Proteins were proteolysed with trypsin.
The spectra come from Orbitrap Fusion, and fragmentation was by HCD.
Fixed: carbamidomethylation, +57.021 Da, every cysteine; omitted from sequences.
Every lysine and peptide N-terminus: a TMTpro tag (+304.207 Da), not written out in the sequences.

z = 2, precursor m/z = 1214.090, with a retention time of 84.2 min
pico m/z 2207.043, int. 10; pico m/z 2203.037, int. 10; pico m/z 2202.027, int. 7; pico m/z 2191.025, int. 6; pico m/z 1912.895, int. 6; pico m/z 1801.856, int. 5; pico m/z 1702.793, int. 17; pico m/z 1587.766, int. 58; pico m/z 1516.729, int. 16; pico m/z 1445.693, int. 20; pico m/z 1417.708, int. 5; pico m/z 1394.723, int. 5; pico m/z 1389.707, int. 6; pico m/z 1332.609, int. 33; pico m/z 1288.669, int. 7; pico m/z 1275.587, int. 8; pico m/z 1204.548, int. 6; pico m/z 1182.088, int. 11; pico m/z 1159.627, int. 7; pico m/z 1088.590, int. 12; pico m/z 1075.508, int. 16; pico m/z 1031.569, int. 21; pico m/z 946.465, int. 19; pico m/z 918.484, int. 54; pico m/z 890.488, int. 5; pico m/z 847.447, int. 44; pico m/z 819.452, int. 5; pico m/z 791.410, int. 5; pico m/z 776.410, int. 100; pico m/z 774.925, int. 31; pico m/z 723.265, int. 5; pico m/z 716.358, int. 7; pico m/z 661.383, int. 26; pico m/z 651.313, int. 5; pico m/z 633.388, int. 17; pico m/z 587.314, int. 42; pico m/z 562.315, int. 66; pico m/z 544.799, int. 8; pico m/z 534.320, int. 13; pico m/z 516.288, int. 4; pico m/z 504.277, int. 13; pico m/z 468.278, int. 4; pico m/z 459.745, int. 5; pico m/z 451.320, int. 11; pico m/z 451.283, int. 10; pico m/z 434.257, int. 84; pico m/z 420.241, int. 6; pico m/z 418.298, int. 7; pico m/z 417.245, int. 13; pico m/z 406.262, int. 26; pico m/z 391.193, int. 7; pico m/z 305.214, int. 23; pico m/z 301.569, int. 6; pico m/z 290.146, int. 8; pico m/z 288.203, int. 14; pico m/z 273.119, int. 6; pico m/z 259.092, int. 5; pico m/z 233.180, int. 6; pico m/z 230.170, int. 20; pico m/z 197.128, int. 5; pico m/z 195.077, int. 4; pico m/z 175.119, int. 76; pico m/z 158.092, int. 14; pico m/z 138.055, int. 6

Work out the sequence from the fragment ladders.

The precursor's neutral mass is 2426.165 Da, given m/z 1214.090 and charge 2+.

y fragments, read from the C-terminus, starting with one water and one proton (19.018):
y1 175.119: +156.101 = R
y2 290.146: +115.027 = D
y3 391.193: +101.047 = T
y4 504.277: +113.084 = L/I
y5 651.313: +147.036 = M(+15.99)
From the end of the y ladder to the whole peptide (MH+): 1775.86 = a gap (residues unknown)

b ions: N-terminus first, starting mass one proton (1.007):
b1 434.257: +433.250 = E with the terminal +304.21
b2 562.315: +128.058 = Q
b3 661.383: +99.068 = V
b4 776.410: +115.027 = D
b5 847.447: +71.037 = A
b6 918.484: +71.037 = A
b7 1031.569: +113.085 = L/I
b8 1088.590: +57.021 = G
b9 1159.627: +71.037 = A
b10 1288.669: +129.042 = E
b11 1417.708: +129.039 = E

Joining the ladders at b 1417.708 and y 651.313: 359.16 = a gap (residues unknown)

So far the sequence reads EQVDAALGAEE[359.16 Da]M[Oxidation]LTDR, with masses in place of the unread parts. Mass does not tell L from I, so L stands for either.

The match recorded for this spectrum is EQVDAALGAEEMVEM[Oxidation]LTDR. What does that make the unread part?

Gap 359.16 -> MVE (359.151)
Peptide mass: 2426.163 Da (calculated).

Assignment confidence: very likely, 95%
Runners-up: EQVDAALGAEEM[Oxidation]VEMLTDR (long shot, 5%)
Fragment annotation (best match): 158.092 -> y(1)-NH3, 175.119 -> y(1), 259.092 -> EE internal, 273.119 -> y(2)-NH3, 290.146 -> y(2), 305.214 -> cleaved tag, 391.193 -> y(3), 406.262 -> a(1), 434.257 -> b(1), 504.277 -> y(4), 534.320 -> a(2), 562.315 -> b(2), 587.314 -> y(5)-CH4SO, 633.388 -> a(3), 651.313 -> y(5), 661.383 -> b(3), 716.358 -> y(6)-CH4SO, 776.410 -> b(4), 819.452 -> a(5), 847.447 -> b(5), 890.488 -> a(6), 918.484 -> b(6), 946.465 -> y(8)-CH4SO, 1031.569 -> b(7), 1075.508 -> y(9)-CH4SO, 1088.590 -> b(8), 1159.627 -> b(9), 1182.088 -> prec-CH4SO^2, 1204.548 -> y(10)-CH4SO, 1275.587 -> y(11)-CH4SO, 1288.669 -> b(10), 1332.609 -> y(12)-CH4SO, 1417.708 -> b(11), 1445.693 -> y(13)-CH4SO, 1516.729 -> y(14)-CH4SO, 1587.766 -> y(15)-CH4SO, 1702.793 -> y(16)-CH4SO, 1801.856 -> y(17)-CH4SO